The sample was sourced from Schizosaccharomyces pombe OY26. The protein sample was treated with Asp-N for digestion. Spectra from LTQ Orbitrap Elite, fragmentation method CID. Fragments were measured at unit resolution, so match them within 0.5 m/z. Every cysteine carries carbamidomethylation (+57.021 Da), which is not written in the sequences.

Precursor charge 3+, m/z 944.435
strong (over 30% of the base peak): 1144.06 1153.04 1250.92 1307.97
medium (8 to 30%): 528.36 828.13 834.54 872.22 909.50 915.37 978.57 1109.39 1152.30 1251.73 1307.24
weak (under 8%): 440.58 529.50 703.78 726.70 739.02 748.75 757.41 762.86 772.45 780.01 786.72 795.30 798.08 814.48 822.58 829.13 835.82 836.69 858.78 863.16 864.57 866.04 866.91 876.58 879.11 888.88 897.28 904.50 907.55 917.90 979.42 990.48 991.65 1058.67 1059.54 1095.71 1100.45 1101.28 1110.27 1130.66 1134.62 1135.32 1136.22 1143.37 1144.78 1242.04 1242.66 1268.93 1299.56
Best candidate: DGQLCYKCNQPGHIAVNCTSPVIEA 0.90
PTMs: only the fixed ones
Chemical formula: C118H187N35O40S3
Bond coverage: 9 of 24
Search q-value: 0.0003
Protein's organism: Schizosaccharomyces pombe
Observed mass: 2830.283 Da
Assigned peaks: 528.36 = y5; 990.48 = y9; 780.01 = b13++; 872.22 = b15++; 978.57 = b17++; 1058.67 = b18++; 1109.39 = b19++; 1152.30 = b20++; 1250.92 = b22++; 834.54 = b22+++; 1307.24 = b23++; 529.50 = y5 isotope